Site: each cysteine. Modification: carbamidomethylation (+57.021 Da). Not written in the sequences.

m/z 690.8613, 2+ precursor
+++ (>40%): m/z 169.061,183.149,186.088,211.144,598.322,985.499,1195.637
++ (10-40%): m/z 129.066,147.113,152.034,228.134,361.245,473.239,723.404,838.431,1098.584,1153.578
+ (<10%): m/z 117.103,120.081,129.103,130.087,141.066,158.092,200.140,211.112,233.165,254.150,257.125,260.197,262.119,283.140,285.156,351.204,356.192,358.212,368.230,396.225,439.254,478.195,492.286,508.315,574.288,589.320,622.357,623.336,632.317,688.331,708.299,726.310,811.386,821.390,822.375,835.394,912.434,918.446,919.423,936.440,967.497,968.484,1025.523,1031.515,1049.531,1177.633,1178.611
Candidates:
* GQPLFDTNFTLK | near certain, 99%
PTMs: none | Elemental formula: C64H97N15O19 | Calculated mass: 1379.7085 Da | From protein: Uncharacterized protein (GPY51_05955, A0A6L9JKI9) | Precursor neutral mass: 1379.708 Da | Order not fixed by the main ion series: G1-Q2
Peak assignments: immonium F 120.081 | y1-H2O 129.103 | y1-NH3 130.087 | y1 147.113 | a2 158.092 | b2-NH3 169.061 | PL-CO internal 183.149 | b2 186.088 | PL internal 211.144 | y2 260.197 | NF internal 262.119 | b3 283.140 | PLF internal 358.212 | y3 361.245 | a4 368.230 | b4 396.225 | PLFD internal 473.239 | FDTN internal 478.195 | y4 508.315 | PLFDT internal 574.288 | y10-H2O++ 589.320 | y10++ 598.322 | y5 622.357 | PLFDTN internal 688.331 | y6 723.404 | y7 838.431 | y8-H2O 967.497 | y8 985.499 | y9 1098.584 | y10-H2O 1177.633 | y10-NH3 1178.611 | y10 1195.637
Probably co-isolated: VQGALTGMMMTLK/2 at m/z 690.86, with b2 228.134 | b3 285.156 | b4 356.192 | y4 492.286 | y7 811.386 | y8 912.434 | y9 1025.523 | y11 1153.578

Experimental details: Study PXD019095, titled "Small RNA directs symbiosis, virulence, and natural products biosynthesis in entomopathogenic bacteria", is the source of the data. The biological source of the sample is Photorhabdus laumondii. Peptides were generated by digestion with trypsin. Note that the instrument was Q Exactive.